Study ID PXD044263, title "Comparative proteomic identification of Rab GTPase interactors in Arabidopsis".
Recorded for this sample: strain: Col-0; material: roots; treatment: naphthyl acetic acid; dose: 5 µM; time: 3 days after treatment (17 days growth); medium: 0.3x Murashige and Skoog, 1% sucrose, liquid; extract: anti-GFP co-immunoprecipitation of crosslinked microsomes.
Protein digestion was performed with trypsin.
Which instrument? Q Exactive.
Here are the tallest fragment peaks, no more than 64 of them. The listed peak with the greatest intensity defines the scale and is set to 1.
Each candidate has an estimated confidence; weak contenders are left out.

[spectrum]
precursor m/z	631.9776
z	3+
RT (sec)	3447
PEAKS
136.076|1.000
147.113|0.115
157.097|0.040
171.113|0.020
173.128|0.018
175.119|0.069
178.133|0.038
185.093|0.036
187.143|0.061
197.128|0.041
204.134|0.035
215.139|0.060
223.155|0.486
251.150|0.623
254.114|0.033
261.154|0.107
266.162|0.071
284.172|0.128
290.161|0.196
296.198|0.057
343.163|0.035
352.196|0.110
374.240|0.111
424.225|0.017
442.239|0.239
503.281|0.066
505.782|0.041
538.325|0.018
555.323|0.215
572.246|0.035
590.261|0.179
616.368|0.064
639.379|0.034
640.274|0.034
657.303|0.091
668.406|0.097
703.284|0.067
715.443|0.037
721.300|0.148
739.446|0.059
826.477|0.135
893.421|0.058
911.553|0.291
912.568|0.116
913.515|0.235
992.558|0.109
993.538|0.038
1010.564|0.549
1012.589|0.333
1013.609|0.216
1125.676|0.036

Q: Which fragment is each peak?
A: immonium Y 136.076, y1 147.113, int(PS-CO) 157.097, b2 171.113, int(PS) 185.093, y2-H2O 266.162, y2 284.172, int(PSSA) 343.163, y4-H2O 424.225, y4 442.239, y10^2 505.782, y5 555.323, b6-H2O 572.246, b6 590.261, b7-CH4SO 657.303, y6 668.406, b7-H2O 703.284, b7 721.300, y7 739.446, y8 826.477, y9 913.515, y10-H2O 992.558, y10-NH3 993.538, y10 1010.564

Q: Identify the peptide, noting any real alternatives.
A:
1) LGM[Oxidation]GTNMYPSSALLGTHK | 95%
2) LGMGTNM[Oxidation]YPSSALLGTHK | 5%
Probably co-isolated: HLTPVVLELGGK [z=2] - y2 204.134, b2 251.150, y3 261.154, b3 352.196, y4 374.240, y5 503.281, y6 616.368, y9 911.553